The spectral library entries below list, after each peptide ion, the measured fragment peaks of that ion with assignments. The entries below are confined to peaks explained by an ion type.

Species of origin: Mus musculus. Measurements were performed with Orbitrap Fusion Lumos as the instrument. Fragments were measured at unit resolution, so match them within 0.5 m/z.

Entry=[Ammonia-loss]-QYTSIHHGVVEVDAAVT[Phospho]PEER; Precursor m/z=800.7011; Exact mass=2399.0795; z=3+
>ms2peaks
175.1; 20 (y1)
247.1; 17 (a2)
258.1; 10 (b2-NH3)
275.1; 14 (b2)
304.2; 28 (y2)
376.2; 11 (b3)
425.9; 20 (b7^2)
454.3; 34 (b8^2)
503.9; 53 (b9^2)
513.2; 13 (y4-NH3)
530.3; 100 (y4)
531.3; 31 (y4 isotope)
553.5; 38 (b10^2)
613.4; 55 (y5-H3PO4)
614.4; 28 (y5-H3PO4 isotope)
618.1; 63 (b11^2)
712.4; 50 (y6-H3PO4)
725.0; 48 (b13^2)
760.7; 13 (b14^2)
783.5; 37 (y7-H3PO4)
784.5; 19 (y7-H3PO4 isotope)
822.4; 11 (a7)
850.4; 21 (b7)
851.4; 11 (b7 isotope)
854.5; 39 (y8-H3PO4)
855.5; 21 (y8-H3PO4 isotope)
881.4; 10 (y7)
907.4; 35 (b8)
908.4; 23 (b8 isotope)
952.4; 12 (y8)
969.5; 55 (y17^2 or y9-H3PO4)
978.5; 14 (a9)
1006.5; 45 (b9)
1007.5; 30 (b9 isotope)
1068.5; 20 (y10-H3PO4)
1069.6; 11 (y10-H3PO4 isotope)
1105.5; 25 (b10)
1106.6; 16 (b10 isotope)
1234.6; 22 (b11)
1235.6; 18 (b11 isotope)
Confidence in the match: near certain